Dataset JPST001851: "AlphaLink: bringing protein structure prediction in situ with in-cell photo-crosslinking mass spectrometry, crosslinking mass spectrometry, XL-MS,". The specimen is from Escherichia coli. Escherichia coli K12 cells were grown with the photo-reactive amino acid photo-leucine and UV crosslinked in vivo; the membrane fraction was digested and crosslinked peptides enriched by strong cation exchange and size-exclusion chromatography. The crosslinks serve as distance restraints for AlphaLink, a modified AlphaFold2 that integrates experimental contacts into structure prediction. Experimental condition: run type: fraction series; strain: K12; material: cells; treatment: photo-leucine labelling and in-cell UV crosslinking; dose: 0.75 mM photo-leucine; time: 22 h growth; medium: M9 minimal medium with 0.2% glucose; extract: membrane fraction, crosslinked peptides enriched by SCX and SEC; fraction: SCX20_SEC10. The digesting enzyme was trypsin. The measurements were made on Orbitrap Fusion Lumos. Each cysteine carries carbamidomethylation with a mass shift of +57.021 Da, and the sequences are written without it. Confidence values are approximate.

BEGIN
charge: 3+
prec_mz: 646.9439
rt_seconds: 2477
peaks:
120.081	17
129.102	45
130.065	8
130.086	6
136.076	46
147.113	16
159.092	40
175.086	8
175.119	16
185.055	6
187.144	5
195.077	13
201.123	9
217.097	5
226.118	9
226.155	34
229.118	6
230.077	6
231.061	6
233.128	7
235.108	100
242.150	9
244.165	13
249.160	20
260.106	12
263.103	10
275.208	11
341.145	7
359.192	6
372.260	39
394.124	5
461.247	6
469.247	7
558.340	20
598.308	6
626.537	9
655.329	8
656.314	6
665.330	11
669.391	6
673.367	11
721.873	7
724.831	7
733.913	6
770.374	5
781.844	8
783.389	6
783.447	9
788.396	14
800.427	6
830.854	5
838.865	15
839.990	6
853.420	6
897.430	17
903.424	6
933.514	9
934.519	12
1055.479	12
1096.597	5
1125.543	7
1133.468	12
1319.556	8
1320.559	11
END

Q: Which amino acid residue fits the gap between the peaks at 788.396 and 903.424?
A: The two peaks differ by 115.028; this matches aspartate (D), residue mass 115.027.

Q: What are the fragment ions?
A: 147.113 [y1 +K] | 275.208 [y2 +K] | 372.260 [y3 +P] | 558.340 [y4 +W] | 673.367 [y5 +D] | 788.396 [y6 +D] | 903.424 [y7 +D] | 1133.468 [y9 +DD] | 1319.556 [y10 +W] | 781.844 [y12(2+) +DK] | 838.865 [y13(2+) +N] | 263.103 [b2 +DF] | 129.102 [y1-18] | 130.086 [y1-17] | 235.108 [a2] | 226.155 [internal-PK] | 230.077 [internal-ND] | 231.061 [internal-DD] | 120.081 [imm F] | 159.092 [imm W] | 1320.559 [y10 isotope]

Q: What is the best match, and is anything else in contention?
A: DFNDKWDDDDDWPKK, probability 99%

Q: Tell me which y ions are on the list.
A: y1, y2, y3, y4, y5, y6, y7, y9, y10, y12 and y13.

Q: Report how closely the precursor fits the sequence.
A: The calculated m/z equals 646.9429; accordingly, the error equals +1.6 ppm.

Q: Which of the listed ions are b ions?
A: b2.

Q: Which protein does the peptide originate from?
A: UPF0370 protein YpfN (ypfN, Q8X490), residues 47 to 61.